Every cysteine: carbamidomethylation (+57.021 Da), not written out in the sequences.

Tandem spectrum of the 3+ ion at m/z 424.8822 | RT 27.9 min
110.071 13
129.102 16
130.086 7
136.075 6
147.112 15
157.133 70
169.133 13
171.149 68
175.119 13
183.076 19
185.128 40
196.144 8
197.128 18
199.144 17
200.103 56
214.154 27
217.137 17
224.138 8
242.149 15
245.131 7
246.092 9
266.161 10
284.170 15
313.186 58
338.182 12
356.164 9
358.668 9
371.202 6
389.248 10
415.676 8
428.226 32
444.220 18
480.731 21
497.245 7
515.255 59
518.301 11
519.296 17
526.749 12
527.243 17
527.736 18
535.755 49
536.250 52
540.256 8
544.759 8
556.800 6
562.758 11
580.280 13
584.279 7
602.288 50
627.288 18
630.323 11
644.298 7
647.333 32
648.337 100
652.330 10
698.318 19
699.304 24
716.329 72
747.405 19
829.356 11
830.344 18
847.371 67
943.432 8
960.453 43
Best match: LAQLMNSSGSHK - 99%
Modifications: none
Molecular formula: C52H89N17O18S
Theoretical neutral mass: 1271.6292 Da
Explained intensity: 65%
Species: Homo sapiens
Observed mass: 1271.625 Da
Assigned peaks:
716.33: y7
157.13: a2
847.37: y8
515.26: y5
313.19: b3
200.10: internal AQ
536.25: y10-NH3 2+
602.29: y6
535.76: y10-H2O 2+
960.45: y9
185.13: b2
428.23: y4
214.15: internal QL-CO
699.30: y7-NH3
480.73: y9 2+
698.32: y7-H2O
830.34: y8-NH3
217.14: internal LM-CO
129.10: y1-H2O
284.17: y2
147.11: y1
242.15: internal QL
580.28: y11 2+
110.07: H immonium
829.36: y8-H2O
266.16: y2-H2O
358.67: y7 2+
246.09: internal MN
544.76: y10 2+
943.43: y9-NH3
415.68: y8-NH3 2+
497.25: y5-H2O
245.13: internal LM
584.28: y6-H2O
130.09: y1-NH3
371.20: y3

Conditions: The sample analysed here came from Homo sapiens. The spectra were recorded with HCD fragmentation.